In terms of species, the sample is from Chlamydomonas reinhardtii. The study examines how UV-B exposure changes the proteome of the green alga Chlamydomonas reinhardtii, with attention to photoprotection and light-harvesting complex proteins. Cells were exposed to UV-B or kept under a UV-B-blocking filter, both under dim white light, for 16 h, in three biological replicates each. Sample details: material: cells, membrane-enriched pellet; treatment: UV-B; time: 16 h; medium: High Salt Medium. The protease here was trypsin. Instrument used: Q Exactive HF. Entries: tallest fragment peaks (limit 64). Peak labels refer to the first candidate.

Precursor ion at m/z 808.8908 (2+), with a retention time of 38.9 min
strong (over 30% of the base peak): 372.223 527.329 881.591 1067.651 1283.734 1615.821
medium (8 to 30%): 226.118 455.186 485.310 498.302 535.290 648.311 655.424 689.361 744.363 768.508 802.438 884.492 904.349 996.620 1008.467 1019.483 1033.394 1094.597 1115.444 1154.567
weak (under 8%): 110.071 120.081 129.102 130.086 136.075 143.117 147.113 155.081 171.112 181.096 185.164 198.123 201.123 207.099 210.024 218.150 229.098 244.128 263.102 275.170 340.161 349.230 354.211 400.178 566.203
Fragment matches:
- y1+, 147.113
- y2+, 218.150
- y3+, 275.170
- y4+, 372.223
- y5+, 485.310
- y9+, 884.492
- b2+, 229.098
- b9+, 904.349
- b10+, 1033.394
- y1-H2O+, 129.102
- y1-NH3+, 130.086
- y2-NH3+, 201.123
- y4-H2O+, 354.211
- b11-NH3+, 1115.444
- int. PGA, 226.118
- int. PGAN, 340.161
- int. PGAND, 455.186
- immonium F, 120.081
Top hit: MPGANDFGNEVIPGAK (confident)
PTMs: none
Calculated monoisotopic mass: 1615.7664 Da
Error: +0.4 ppm
Backbone bonds with an ion: 9 of 15
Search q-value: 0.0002
From protein: Glucose-1-phosphate adenylyltransferase (STA6, Q9LLL6)
Position in protein: 312-327
Probably mixed in: VAYSEADLLKPAAIR (2+), giving b2+ 171.112, y5+ 527.329, y6+ 655.424, y7+ 768.508, y8+ 881.591, y9+ 996.620, y10+ 1067.651, y12+ 1283.734